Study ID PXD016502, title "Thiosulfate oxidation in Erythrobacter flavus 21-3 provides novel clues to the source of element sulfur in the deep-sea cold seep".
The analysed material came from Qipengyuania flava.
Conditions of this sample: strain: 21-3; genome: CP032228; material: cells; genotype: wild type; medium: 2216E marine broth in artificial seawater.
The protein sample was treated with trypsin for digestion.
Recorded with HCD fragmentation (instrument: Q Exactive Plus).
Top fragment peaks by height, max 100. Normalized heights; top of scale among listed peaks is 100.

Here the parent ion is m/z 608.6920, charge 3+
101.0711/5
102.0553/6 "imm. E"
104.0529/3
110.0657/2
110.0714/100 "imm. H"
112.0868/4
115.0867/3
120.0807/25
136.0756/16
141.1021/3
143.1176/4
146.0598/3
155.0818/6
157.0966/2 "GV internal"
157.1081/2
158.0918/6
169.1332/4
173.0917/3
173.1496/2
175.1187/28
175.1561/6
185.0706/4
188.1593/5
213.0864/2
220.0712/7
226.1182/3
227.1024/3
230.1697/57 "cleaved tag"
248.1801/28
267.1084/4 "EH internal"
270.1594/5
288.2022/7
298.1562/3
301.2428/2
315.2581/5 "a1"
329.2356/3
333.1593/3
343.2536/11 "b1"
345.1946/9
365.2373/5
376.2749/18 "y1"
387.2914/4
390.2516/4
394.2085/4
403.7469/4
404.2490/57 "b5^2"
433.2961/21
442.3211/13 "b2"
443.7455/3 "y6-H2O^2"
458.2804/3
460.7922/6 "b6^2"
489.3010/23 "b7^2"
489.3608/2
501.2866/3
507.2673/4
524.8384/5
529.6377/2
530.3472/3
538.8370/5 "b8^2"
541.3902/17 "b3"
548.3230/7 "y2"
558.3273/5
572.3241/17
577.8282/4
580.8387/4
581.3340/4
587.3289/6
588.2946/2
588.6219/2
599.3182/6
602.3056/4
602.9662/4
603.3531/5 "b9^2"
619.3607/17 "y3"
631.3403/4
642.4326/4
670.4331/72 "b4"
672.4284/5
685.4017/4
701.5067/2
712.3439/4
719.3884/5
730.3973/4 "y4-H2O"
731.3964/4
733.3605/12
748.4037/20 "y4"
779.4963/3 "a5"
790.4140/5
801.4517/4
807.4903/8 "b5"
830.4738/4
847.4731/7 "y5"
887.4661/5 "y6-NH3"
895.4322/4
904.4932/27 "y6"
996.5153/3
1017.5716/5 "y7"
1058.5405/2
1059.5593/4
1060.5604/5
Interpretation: [TMT6plex]-IVVEHLGVEAD[Carbamidomethyl]K[TMT6plex]
Posterior probability: 90%
Modifications: a TMT 6/10/11-plex tag on the N-terminus, carbamidomethylation on D11 and a TMT 6/10/11-plex tag on K12
Elemental formula: C76[13C]8H140N18[15N]2O24
Calculated mass: 1823.0558 Da
Mass error: -0.9 ppm
Cleavages seen: 11 of 11
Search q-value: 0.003
Neutral mass: 1823.054 Da
Stretches of unproven order: none